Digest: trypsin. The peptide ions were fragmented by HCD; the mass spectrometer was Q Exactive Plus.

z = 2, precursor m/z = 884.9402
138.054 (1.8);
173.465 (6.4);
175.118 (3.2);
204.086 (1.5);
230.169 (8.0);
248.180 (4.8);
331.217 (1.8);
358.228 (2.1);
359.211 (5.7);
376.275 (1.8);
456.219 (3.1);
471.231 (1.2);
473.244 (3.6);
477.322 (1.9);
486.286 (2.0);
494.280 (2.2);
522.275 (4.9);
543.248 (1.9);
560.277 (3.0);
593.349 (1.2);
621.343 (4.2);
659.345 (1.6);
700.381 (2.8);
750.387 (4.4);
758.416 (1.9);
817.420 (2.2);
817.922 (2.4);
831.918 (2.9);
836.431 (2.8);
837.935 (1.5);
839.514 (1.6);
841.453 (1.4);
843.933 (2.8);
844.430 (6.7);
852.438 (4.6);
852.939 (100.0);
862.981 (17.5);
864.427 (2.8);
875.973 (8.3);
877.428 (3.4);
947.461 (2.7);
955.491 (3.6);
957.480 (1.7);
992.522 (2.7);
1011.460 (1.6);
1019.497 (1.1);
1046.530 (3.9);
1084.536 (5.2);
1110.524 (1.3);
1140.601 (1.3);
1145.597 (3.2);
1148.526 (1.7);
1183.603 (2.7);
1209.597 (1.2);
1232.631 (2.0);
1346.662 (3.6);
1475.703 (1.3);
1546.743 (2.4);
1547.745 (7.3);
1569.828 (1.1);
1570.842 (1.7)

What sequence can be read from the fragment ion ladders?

The neutral mass calculated from the precursor m/z 884.9402 and charge 2+ is 1767.866 Da.

With water plus a proton (19.018) as the starting point, the y ladder from the C-terminus reads:
y1 175.118: +156.100 = R
y(n) 473.244: +298.126 = an unresolved gap
y(n) 560.277: +87.033 = S
y(n) 659.345: +99.068 = V
y(n) 758.416: +99.071 = V
y(n) 1019.497: +261.081 = a gap that fits C(+57.02) + T, or M(+15.99) + N (order open)
y(n) 1148.526: +129.029 = E
Step from the final y ion to the whole peptide (MH+): 620.35 = an unresolved gap

b fragments, read from the N-terminus, starting with one proton (1.007):
b1 359.211: +358.204 = E with the terminal +229.16
b2 522.275: +163.064 = Y
b3 621.343: +99.068 = V
b4 750.387: +129.044 = E
b5 864.427: +114.040 = N
b6 1011.460: +147.033 = M(+15.99)
b7 1110.524: +99.064 = V
b8 1209.597: +99.073 = V

These steps get as far as [+229.1629]-EYVENM[+15.9949]VVS{298.126}R, leaving the gaps open.

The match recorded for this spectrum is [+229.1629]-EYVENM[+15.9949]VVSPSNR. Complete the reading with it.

298.126: PSN, 298.128 by calculation
Whole peptide: calculated 1767.866 Da, measured 1767.866.

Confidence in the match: secure
Interpreted peaks: 175.118 (y1); 230.169 (tag ion); 331.217 (a1); 359.211 (b1); 456.219 (y4-NH3); 473.244 (y4); 494.280 (a2); 522.275 (b2); 543.248 (y5-NH3); 560.277 (y5); 593.349 (a3); 621.343 (b3); 659.345 (y6); 750.387 (b4); 758.416 (y7); 836.431 (a5); 841.453 (y8-CH4SO); 852.939 (p-CH4SO²⁺); 864.427 (b5); 947.461 (b6-CH4SO); 955.491 (y9-CH4SO); 1011.460 (b6); 1019.497 (y9); 1046.530 (b7-CH4SO); 1084.536 (y10-CH4SO); 1110.524 (b7); 1145.597 (b8-CH4SO); 1148.526 (y10); 1183.603 (y11-CH4SO); 1209.597 (b8); 1232.631 (b9-CH4SO); 1346.662 (y12-CH4SO)